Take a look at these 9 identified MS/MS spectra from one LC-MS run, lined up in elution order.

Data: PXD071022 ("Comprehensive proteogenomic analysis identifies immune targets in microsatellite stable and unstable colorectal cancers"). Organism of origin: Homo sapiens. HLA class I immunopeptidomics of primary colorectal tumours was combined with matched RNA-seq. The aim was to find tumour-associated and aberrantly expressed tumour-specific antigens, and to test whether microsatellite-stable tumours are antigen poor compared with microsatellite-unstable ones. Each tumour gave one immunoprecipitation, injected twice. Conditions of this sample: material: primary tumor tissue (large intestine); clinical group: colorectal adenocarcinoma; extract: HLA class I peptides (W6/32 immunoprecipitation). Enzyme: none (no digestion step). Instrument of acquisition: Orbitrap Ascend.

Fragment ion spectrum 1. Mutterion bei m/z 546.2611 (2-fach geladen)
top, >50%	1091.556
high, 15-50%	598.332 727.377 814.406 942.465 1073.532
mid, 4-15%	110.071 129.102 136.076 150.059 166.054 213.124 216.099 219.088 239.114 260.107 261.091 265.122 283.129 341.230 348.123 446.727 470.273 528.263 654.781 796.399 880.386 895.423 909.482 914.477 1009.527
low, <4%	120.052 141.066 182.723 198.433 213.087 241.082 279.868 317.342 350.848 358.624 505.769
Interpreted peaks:
ion	m/z
b(6)	727.377
b(7)	814.406
b(8)	942.465
b(5)	598.332
b(3)	341.230
b(4)	470.273
b(7)-H2O	796.399
y(2)-NH3	261.091
y(3)-NH3	348.123
y(1)	150.059
y(2)-H2O	260.107
Call: RAIEQESQM
Posterior probability: 99%
Explained intensity: 34%
Protein match: PMS1 protein homolog 1 (PMS1, P54277)
Organism: Homo sapiens
Measured neutral mass: 1090.508 Da
Residues the ladder does not order: R1-I3

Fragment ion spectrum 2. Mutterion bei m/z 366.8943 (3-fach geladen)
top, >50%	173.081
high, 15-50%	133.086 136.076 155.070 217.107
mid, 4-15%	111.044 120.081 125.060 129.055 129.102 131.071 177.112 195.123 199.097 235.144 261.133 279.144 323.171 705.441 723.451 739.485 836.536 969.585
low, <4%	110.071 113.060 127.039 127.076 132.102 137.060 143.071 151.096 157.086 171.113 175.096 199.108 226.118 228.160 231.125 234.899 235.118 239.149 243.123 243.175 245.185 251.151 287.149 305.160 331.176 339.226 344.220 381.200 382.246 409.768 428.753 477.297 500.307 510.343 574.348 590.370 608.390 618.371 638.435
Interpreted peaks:
ion	m/z
immonium Y	136.076
y(7)	836.536
a(2)	235.144
y(6)	739.485
immonium H	110.071
y(5)	638.435
y(3)	382.246
y(7)-H2O++	409.768
y(1)	132.102
y(2)	245.185
y(4)	510.343
y(8)++	500.307
Call: VYPTKKHLI
Posterior probability: 90%
Explained intensity: 13%
Protein match: Non-structural maintenance of chromosomes element 3 homolog (NSMCE3, Q96MG7)
Organism: Homo sapiens
Measured neutral mass: 1097.661 Da
Residues the ladder does not order: none

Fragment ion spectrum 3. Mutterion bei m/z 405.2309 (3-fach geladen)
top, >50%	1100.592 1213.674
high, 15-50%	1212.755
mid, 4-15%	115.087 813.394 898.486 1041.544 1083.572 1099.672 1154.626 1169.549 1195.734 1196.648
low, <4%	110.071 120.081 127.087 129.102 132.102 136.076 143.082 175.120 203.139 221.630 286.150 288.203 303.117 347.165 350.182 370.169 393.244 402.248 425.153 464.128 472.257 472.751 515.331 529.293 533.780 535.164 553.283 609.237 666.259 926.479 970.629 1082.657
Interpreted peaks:
ion	m/z
precursor	1213.674
a(7)	898.486
b(6)	813.394
b(7)	926.479
y(1)	132.102
b(2)	286.150
b(3)++	221.630
y(4)	515.331
b(5)++	350.182
y(8)++	529.293
y(2)	288.203
b(4)-NH3	553.283
Call: RERQENLRL
Posterior probability: 90%
Explained intensity: 36%
Protein match: PRKC apoptosis WT1 regulator protein (PAWR, Q96IZ0)
Organism: Homo sapiens
Measured neutral mass: 1212.671 Da
Residues the ladder does not order: Q4-E5

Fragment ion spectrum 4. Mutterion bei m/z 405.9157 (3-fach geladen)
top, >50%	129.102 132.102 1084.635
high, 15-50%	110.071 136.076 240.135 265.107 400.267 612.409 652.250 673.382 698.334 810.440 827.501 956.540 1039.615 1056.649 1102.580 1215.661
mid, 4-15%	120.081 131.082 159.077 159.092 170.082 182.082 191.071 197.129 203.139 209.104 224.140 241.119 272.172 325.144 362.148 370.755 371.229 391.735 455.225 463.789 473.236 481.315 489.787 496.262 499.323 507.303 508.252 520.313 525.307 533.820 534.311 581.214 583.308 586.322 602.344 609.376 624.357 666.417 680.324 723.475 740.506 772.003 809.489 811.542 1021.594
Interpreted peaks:
ion	m/z
b(10)	1084.635
y(1)	132.102
a(10)	1056.649
b(2)-H2O	240.135
b(5)	612.409
b(9)++	507.303
b(6)-NH3	723.475
b(10)-NH3++	534.311
b(10)-H2O++	533.820
b(6)	740.506
b(2)-NH3	241.119
internal-EKL	371.229
b(4)	499.323
y(6)-H2O	586.322
y(2)	203.139
b(4)-H2O	481.315
b(6)++	370.755
b(8)++	463.789
Call: KEKLLKGESAL
Posterior probability: 99%
Explained intensity: 28%
Protein match: Arf-GAP with coiled-coil, ANK repeat and PH domain-containing protein 2 (ACAP2, Q15057)
Organism: Homo sapiens
Measured neutral mass: 1214.725 Da
Residues the ladder does not order: K1-L4, G7-E8

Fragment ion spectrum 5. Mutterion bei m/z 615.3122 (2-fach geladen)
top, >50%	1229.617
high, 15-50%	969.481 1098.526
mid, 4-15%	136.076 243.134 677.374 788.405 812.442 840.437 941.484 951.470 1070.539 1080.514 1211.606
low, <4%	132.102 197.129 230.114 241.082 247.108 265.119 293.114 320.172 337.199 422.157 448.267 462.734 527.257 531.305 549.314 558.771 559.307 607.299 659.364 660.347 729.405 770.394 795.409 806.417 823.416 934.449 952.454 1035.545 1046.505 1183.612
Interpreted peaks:
ion	m/z
precursor	1229.617
b(7)	969.481
b(8)	1098.526
y(2)-H2O	243.134
a(6)	812.442
a(7)	941.484
b(6)	840.437
immonium Y	136.076
b(5)	677.374
b(8)-H2O	1080.514
b(7)-H2O	951.470
b(2)	320.172
b(3)	448.267
b(4)-H2O	531.305
b(5)-NH3	660.347
b(7)-NH3	952.454
b(6)-NH3	823.416
y(1)	132.102
b(5)-H2O	659.364
internal-YEE	422.157
b(4)	549.314
Call: RYKTQYEEL
Posterior probability: 99%
Explained intensity: 78%
Protein match: Nucleoprotein TPR (TPR, P12270)
Organism: Homo sapiens
Measured neutral mass: 1228.610 Da
Residues the ladder does not order: R1-Y2

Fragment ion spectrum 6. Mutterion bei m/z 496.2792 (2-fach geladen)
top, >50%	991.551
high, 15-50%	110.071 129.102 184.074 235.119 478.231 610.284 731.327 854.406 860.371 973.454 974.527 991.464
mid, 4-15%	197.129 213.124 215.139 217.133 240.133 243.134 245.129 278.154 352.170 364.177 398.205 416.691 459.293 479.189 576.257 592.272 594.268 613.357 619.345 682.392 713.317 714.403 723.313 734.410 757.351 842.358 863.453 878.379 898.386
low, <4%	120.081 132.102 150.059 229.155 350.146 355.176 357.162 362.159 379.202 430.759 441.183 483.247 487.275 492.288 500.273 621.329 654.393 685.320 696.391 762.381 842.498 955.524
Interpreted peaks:
ion	m/z
precursor	991.551
y(7)	863.453
b(6)	714.403
y(6)	734.410
y(2)	278.154
b(5)	613.357
b(2)-H2O	240.133
y(3)	379.202
b(4)	500.273
y(4)	492.288
b(6)-H2O	696.391
y(1)	150.059
b(7)	842.498
precursor-H2O++	487.275
b(4)-NH3	483.247
y(5)	621.329
Call: KELEITKM
Posterior probability: 90%
Explained intensity: 28%
Protein match: Golgin subfamily B member 1 (GOLGB1, Q14789)
Organism: Homo sapiens
Measured neutral mass: 990.544 Da
Residues the ladder does not order: none
Probable second peptide in the scan: HPFPDHEL (2+), giving y(1) 132.102, b(2) 235.119, y(3) 398.205, b(5) 594.268, y(5) 610.284, b(6) 731.327, y(6) 757.351, y(7) 854.406, b(7) 860.371

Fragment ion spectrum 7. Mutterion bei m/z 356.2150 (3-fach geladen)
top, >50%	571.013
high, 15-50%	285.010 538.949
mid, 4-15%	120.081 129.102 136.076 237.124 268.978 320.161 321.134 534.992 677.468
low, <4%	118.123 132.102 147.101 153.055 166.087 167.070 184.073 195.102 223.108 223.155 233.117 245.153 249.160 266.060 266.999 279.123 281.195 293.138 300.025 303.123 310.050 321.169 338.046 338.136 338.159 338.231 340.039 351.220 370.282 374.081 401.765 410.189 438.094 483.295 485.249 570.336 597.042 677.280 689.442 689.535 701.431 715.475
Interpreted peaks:
ion	m/z
immonium Y	136.076
immonium F	120.081
a(2)	237.124
y(3)	320.161
y(2)	223.108
y(1)	166.087
y(8)++	483.295
y(6)	689.442
y(7)++	401.765
Call: TYLKKIPGF
Posterior probability: 90%
Explained intensity: 14%
Protein match: Serine incorporator 3 (SERINC3, Q13530)
Organism: Homo sapiens
Measured neutral mass: 1065.623 Da
Residues the ladder does not order: K4-I6

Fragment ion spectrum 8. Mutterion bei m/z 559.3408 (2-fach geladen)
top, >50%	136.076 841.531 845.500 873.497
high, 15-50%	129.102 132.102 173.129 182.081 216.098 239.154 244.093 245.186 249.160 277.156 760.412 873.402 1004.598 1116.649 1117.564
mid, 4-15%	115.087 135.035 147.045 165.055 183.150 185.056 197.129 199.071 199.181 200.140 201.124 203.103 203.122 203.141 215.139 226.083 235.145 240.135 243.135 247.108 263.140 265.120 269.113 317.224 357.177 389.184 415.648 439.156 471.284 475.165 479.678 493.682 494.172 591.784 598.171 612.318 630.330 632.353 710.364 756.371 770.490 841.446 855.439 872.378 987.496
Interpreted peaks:
ion	m/z
immonium Y	136.076
y(7)	841.531
b(7)	873.497
a(7)	845.500
a(2)	249.160
b(6)	760.412
y(8)	1004.598
y(2)	245.186
y(1)	132.102
b(2)	277.156
y(6)	770.490
b(5)	632.353
Call: IYAQRQLLL
Posterior probability: 99%
Explained intensity: 50%
Protein match: Centriole and centriolar satellite protein OFD1 (OFD1, O75665)
Organism: Homo sapiens
Measured neutral mass: 1116.667 Da
Residues the ladder does not order: Q4-R5

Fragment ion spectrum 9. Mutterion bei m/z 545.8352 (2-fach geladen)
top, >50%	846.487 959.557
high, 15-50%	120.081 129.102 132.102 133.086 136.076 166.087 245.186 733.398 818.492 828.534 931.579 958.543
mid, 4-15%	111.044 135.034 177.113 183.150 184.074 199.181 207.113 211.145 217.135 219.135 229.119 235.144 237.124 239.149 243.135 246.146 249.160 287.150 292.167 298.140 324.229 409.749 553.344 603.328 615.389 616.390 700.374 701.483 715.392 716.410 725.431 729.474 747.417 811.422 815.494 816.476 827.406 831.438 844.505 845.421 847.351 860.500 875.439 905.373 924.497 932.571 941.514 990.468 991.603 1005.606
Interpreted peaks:
ion	m/z
b(7)	846.487
b(8)	959.557
immonium Y	136.076
a(7)	818.492
a(8)	931.579
y(2)	245.186
y(1)	132.102
y(7)	828.534
b(6)	733.398
a(2)	235.144
y(8)	991.603
b(6)-H2O	715.392
Call: VYNRLSLLL
Posterior probability: 99%
Explained intensity: 46%
Protein match: Autophagy-related protein 13 (ATG13, O75143)
Organism: Homo sapiens
Measured neutral mass: 1089.656 Da
Residues the ladder does not order: N3-S6